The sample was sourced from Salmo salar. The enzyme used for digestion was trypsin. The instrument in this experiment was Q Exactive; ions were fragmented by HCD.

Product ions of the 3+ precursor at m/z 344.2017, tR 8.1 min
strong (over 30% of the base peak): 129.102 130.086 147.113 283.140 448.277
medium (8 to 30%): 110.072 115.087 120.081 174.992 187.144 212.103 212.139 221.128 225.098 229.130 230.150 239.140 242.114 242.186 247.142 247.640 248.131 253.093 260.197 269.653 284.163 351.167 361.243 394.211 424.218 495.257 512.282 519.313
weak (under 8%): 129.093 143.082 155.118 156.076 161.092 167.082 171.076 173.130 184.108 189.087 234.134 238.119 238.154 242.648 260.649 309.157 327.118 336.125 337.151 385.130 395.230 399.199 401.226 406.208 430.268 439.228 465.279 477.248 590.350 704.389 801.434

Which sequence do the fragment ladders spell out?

The 3+ precursor at m/z 344.2017 corresponds to a neutral mass of 1029.583 Da.

y series | from C-terminus | start H2O + H+ (19.018):
y1 147.113: +128.095 = K
y2 260.197: +113.084 = L/I
y3 361.243: +101.046 = T
y4 448.277: +87.034 = S
y5 519.313: +71.036 = A
y6 590.350: +71.037 = A
y7 704.389: +114.039 = N
MH+ minus the last y ion: 326.20 = a stretch that the mass alone does not identify

From the N-terminus, the b series, with one proton (1.007) as its origin:
b2 230.150: +229.143 = a gap consistent with K + T
b(n) 512.282: +282.132 = a stretch that the mass alone does not identify

Across the two ladders, b 230.150 to the complement of y 704.389: 97.06 = P

That gives {229.143}PNAASTLK; these steps do not settle the rest. Read L as L or I.

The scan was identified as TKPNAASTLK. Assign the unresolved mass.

TK weighs 229.143, for the gap of 229.143.
Total: 1029.582 Da calculated, 1029.583 Da from the precursor.

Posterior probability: 99%
Interpreted peaks:
- 129.102: y1-H2O
- 147.113: y1
- 448.277: y4
- 283.140: int(PNA)
- 130.086: y1-NH3
- 260.197: y2
- 212.103: int(PN)
- 221.128: b4^2
- 361.243: y3
- 115.087: int(AA-CO)
- 519.313: y5
- 248.131: b5-NH3^2
- 230.150: b2
- 212.139: b2-H2O
- 512.282: b5
- 247.640: b5-H2O^2
- 424.218: b4-NH3
- 495.257: b5-NH3
- 242.186: y2-H2O
- 143.082: int(AA)
- 189.087: int(ST)
- 184.108: int(PN-CO)
- 465.279: y9^2
- 590.350: y6
- 401.226: y8^2
- 171.076: int(ST-H2O)
- 161.092: int(ST-CO)
- 704.389: y7
- 430.268: y4-H2O